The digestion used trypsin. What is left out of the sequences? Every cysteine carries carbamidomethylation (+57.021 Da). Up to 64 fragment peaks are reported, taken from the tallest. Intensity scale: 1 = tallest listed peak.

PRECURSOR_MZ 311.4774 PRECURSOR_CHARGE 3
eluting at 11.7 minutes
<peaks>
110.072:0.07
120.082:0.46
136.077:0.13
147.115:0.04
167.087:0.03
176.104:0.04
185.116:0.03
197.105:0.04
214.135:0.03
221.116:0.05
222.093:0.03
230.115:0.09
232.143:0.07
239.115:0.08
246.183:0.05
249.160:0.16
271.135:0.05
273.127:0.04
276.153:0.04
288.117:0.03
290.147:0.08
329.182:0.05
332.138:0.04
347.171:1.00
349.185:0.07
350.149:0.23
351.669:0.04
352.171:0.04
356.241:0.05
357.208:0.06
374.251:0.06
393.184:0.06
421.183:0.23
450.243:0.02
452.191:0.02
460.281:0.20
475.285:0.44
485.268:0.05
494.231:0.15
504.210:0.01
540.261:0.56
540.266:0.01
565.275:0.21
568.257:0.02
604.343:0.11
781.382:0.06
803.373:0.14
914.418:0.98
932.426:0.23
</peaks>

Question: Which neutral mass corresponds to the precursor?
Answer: 931.410 Da, from (m/z − 1.00728) × 3.

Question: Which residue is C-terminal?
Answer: D (aspartate).

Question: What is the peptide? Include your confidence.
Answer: ETHAFGRD - high

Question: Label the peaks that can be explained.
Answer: 347.171 y3; 120.082 imm. F; 350.149 b3-H2O; 421.183 b4-H2O; 932.426 prec; 565.275 y5; 494.231 y4; 803.373 y7; 290.147 y2; 239.115 internal TH; 110.072 imm. H; 393.184 y7-H2O^2; 781.382 b7-H2O; 351.669 y6^2; 568.257 b5-H2O

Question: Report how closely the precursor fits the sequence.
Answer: Expected m/z 311.4789; deviation -4.7 ppm.

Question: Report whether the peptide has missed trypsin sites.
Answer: Missed after R7; count 1.

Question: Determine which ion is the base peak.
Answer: m/z 347.171 corresponds to y3, i.e. the last 3 residues (GRD), charge 1+.

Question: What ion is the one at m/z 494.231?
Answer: Ion: y4. m/z: 494.231. Corresponds to the last 4 residues (FGRD), charge 1+.